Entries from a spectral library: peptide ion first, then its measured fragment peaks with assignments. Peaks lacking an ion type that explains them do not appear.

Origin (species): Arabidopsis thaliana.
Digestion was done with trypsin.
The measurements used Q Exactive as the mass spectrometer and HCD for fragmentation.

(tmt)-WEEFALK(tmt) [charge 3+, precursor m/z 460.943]
(120.0826, 100%) "imm F"
(230.1735, 29%) "whole tag"
(376.2817, 80%) "y1"
(416.2573, 10%) "b1"
(489.3665, 39%) "y2"
(545.3057, 24%) "b2"
(560.4095, 21%) "y3"
(646.3551, 12%) "a3"
(674.3431, 54%) "b3"
(793.4191, 10%) "a4"
(821.4208, 19%) "b4"
(892.4601, 7%) "b5"
Assignment confidence: confident

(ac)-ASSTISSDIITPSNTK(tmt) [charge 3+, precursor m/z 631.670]
(114.0544, 21%) "b1"
(157.0964, 17%) "PS-CO internal"
(171.1131, 8%) "TP-CO internal"
(183.0765, 13%) "b2-H2O"
(185.0916, 20%) "PS internal"
(187.1441, 12%) "TI-CO internal"
(199.1072, 7%) "TP internal"
(199.1798, 7%) "II-CO internal"
(201.0865, 27%) "b2"
(201.1216, 18%) "IS internal"
(215.1386, 16%) "TI internal"
(227.1746, 8%) "II internal"
(230.1691, 60%) "whole tag"
(270.1074, 33%) "b3-H2O"
(272.0862, 14%) "SSD-H2O internal"
(290.0966, 34%) "SSD internal"
(316.1499, 7%) "SDI internal"
(371.1524, 47%) "b4-H2O"
(376.2743, 54%) "y1"
(388.2294, 26%) "y5^2+"
(389.1651, 7%) "b4"
(403.1819, 23%) "ISSD internal"
(477.3212, 27%) "y2"
(484.2355, 19%) "b5-H2O"
(591.3640, 37%) "y3"
(678.3958, 49%) "y4"
(757.4412, 11%) "y5-H2O"
(775.4485, 100%) "y5"
(876.4933, 27%) "y6"
Assignment confidence: confident

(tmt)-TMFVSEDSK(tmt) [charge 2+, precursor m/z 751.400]
(230.1690, 100%) "whole tag"
(303.2228, 12%) "a1"
(331.2173, 22%) "b1"
(376.2735, 20%) "y1"
(462.2565, 25%) "b2"
(463.3106, 38%) "y2"
(578.3368, 9%) "y3"
(581.3286, 9%) "a3"
(609.3296, 24%) "b3"
(707.3876, 5%) "y4"
(708.3956, 16%) "b4"
(742.3945, 6%) "p-H2O^2+"
(742.9068, 6%) "p-NH3^2+"
(794.4047, 22%) "y5"
(795.4235, 14%) "b5"
(893.4735, 10%) "y6"
(924.4597, 6%) "b6"
(1039.5048, 20%) "b7"
(1040.5286, 16%) "y7"
(1171.5944, 9%) "y8"
Assignment confidence: confident

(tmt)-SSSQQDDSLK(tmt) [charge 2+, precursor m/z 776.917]
(230.1712, 100%) "whole tag"
(317.2022, 13%) "b1"
(376.2805, 39%) "y1"
(404.2336, 14%) "b2"
(491.2665, 9%) "b3"
(576.3958, 50%) "y3"
(601.3107, 23%) "b4-H2O"
(619.3231, 13%) "b4"
(691.4215, 26%) "y4"
(692.4346, 9%) "y4 isotope"
(747.3899, 14%) "b5"
(767.9087, 32%) "p-H2O^2+"
(806.4402, 14%) "y5"
(862.4189, 34%) "b6"
(934.5065, 12%) "y6"
(977.4360, 48%) "b7"
(1064.4738, 16%) "b8"
(1149.5704, 12%) "y8"
(1177.5583, 14%) "b9"
(1236.6378, 11%) "y9"
Assignment confidence: fairly confident

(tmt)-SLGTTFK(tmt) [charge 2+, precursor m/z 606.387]
(120.0831, 8%) "imm F"
(230.1744, 100%) "whole tag"
(289.2144, 9%) "a1"
(317.2081, 24%) "b1"
(376.2828, 43%) "y1"
(402.3014, 5%) "a2"
(430.2946, 14%) "b2"
(487.3170, 11%) "b3"
(523.3593, 12%) "y2"
(588.3677, 12%) "b4"
(624.4070, 11%) "y3"
(689.4167, 14%) "b5"
(725.4592, 6%) "y4"
(782.4829, 19%) "y5"
(836.5031, 7%) "b6"
(895.5729, 8%) "y6"
Assignment confidence: confident

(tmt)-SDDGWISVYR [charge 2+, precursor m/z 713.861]
(112.0861, 5%) "imm R-NH3"
(136.0749, 25%) "imm Y"
(158.0917, 10%) "y1-NH3"
(159.0908, 11%) "imm W"
(175.1181, 39%) "y1"
(230.1691, 100%) "whole tag"
(289.2065, 4%) "a1"
(317.1995, 6%) "b1"
(321.1541, 12%) "y2-NH3"
(338.1810, 4%) "y2"
(432.2255, 11%) "b2"
(524.2805, 5%) "y4"
(547.2554, 25%) "b3"
(604.2725, 13%) "b4"
(704.8604, 5%) "p-H2O^2+"
(762.3586, 13%) "a5"
(790.3531, 28%) "b5"
(880.4621, 31%) "y7"
(903.4409, 10%) "b6"
(972.4604, 11%) "b7-H2O"
(990.4689, 13%) "b7"
(995.4884, 13%) "y8"
(1071.5115, 4%) "b8-H2O"
(1110.5099, 4%) "y9"
(1252.5840, 7%) "b9"
Assignment confidence: confident